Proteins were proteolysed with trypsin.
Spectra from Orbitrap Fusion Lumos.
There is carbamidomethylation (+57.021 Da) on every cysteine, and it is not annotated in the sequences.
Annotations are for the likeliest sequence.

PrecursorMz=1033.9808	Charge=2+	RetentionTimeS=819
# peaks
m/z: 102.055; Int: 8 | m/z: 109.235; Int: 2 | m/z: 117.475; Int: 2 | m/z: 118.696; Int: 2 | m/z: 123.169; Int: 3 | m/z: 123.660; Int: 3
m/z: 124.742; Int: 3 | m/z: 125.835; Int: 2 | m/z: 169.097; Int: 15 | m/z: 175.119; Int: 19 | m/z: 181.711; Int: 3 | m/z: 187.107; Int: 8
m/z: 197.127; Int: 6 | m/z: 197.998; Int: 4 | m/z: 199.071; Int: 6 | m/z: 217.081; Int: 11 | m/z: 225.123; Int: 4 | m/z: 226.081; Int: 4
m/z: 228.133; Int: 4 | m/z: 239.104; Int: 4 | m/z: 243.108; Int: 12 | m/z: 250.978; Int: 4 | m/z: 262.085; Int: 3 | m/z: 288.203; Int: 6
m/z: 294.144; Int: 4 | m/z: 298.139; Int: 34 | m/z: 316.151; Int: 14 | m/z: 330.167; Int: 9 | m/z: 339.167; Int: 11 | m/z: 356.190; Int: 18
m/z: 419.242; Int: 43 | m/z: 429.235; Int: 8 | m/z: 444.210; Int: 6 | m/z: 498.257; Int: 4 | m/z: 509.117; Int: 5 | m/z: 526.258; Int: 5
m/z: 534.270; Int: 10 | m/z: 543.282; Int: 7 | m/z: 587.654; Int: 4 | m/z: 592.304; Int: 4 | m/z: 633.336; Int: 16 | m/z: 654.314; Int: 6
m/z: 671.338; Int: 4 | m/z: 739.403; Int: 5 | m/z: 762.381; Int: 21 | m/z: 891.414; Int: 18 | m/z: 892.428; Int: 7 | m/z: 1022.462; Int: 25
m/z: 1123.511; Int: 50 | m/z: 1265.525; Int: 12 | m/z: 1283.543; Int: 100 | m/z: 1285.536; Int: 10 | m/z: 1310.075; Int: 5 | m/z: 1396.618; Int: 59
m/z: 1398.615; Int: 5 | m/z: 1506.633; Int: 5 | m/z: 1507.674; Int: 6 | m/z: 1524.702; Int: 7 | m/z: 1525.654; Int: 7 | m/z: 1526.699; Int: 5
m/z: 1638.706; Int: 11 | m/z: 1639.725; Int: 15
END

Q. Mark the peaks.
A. 175.119 y1 +R, 288.203 y2 +I, 419.242 y3 +M, 534.270 y4 +D, 633.336 y5 +V, 762.381 y6 +E, 891.414 y7 +E, 1022.462 y8 +M, 1123.511 y9 +T, 1283.543 y10 +C, 1396.618 y11 +L, 1524.702 y12 +Q, 1638.706 y13 +N, 187.107 b2 +VS, 316.151 b3 +E, 429.235 b4 +L, 543.282 b5 +N, 671.338 b6 +Q, 1265.525 y10-H2O, 1507.674 y12-NH3, 169.097 b2-H2O, 298.139 b3-H2O, 526.258 b5-NH3, 654.314 b6-NH3, 199.071 internal-SE-H2O, 217.081 internal-SE, 228.133 internal-LN, 243.108 internal-NQ, 262.085 internal-CT, 330.167 internal-SEL, 356.190 internal-LNQ, 444.210 internal-SELN, 102.055 E immonium

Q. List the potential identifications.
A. VSELNQLCTMEEVDMIR
Estimated confidence: 0.99

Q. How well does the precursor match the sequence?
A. The deviation from the calculated m/z of 1033.9814 is -0.6 ppm.